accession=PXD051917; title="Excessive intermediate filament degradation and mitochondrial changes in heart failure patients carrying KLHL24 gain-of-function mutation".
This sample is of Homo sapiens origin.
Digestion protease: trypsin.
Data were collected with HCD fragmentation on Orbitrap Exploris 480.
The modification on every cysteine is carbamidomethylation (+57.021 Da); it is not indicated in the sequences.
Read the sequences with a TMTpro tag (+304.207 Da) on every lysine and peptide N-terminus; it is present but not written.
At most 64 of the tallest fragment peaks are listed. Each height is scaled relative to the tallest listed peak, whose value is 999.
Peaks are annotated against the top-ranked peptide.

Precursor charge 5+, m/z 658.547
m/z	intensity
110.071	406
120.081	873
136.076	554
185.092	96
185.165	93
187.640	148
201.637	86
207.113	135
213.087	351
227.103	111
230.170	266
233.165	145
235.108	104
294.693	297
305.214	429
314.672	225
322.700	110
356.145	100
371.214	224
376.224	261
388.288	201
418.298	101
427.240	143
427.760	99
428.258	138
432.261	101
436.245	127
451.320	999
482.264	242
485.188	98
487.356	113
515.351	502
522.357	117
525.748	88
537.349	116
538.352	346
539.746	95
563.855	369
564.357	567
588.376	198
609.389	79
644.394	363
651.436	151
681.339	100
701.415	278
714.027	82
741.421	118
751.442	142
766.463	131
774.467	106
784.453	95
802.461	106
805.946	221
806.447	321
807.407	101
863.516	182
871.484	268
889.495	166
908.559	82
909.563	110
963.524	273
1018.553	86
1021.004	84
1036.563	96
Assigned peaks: 451.320: y(1) | 120.081: F immonium | 136.076: Y immonium | 515.351: b(2) | 305.214: whole tag | 110.071: H immonium | 644.394: b(3) | 213.087: internal PD | 294.693: y(2)^2 | 701.415: b(4) | 963.524: y(5) | 871.484: b(6)-18 | 376.224: y(3)^2 | 482.264: y(5)^2 | 588.376: y(2) | 889.495: b(6) | 751.442: y(3) | 207.113: internal SF-28 | 487.356: a(2) | 774.467: a(5) | 802.461: b(5) | 235.108: internal SF | 1036.563: b(7) | 185.092: internal PD-28 | 784.453: b(5)-18 | 1018.553: b(7)-18 | 1021.004: y(14)^2 | 714.027: y(15)^3
Leading candidate: PLEGTSFIVDQANRPHCVPDYHK [very strong, 99%]
PTMs: only the fixed ones
Molecular formula: C134[13C]14H228N36[15N]4O42S
Share of listed intensity explained: 57%
Bonds covered: 12 of 22
Source protein: Zyxin (ZYX, Q15942)
Position in protein: 476-498
Organism: Homo sapiens
Residues the ladder does not order: P1-L2, D10-V18, P19-D20